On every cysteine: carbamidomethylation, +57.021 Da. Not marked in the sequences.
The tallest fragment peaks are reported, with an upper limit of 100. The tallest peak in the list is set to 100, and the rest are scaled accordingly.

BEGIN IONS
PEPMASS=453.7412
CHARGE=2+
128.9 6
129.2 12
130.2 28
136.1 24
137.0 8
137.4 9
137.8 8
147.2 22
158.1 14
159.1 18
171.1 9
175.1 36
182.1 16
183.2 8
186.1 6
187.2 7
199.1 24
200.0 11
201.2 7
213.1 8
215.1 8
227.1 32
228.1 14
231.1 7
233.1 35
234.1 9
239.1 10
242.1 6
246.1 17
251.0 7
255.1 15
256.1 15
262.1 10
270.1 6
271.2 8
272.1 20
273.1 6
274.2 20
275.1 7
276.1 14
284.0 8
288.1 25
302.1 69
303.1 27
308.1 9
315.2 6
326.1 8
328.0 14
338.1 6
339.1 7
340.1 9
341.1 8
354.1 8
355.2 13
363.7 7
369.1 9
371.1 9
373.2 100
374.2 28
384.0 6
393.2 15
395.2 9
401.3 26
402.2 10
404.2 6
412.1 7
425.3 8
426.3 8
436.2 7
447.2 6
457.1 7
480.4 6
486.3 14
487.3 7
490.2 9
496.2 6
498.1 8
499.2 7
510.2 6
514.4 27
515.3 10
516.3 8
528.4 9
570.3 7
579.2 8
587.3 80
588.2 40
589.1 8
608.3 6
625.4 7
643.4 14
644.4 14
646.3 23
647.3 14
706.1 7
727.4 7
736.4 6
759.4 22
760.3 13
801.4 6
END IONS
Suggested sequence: FLCLPEK
Chance of being right: 99%
Other possibilities: nothing close
Molecular formula: C42H67N9O11S; Backbone bonds with an ion: 6 of 6; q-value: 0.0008; Protein: Polyphosphate kinase (ppk, Q116U7); Protein's organism: Trichodesmium erythraeum; Residues the ladder does not order: none
Ion assignments: 147.2: y1; 233.1: a2; 276.1: y2; 355.2: y3-H2O; 373.2: y3; 374.2: y3 iso1; 393.2: a3; 486.3: y4; 646.3: y5; 759.4: y6

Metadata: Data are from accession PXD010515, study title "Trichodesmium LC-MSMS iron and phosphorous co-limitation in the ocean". Sample origin: Trichodesmium erythraeum IMS101. Sample conditions: strain: IMS101. Proteolysis was carried out with trypsin. Mass spectrometer: Orbitrap Fusion. Fragments were measured at unit resolution, so match them within 0.5 m/z.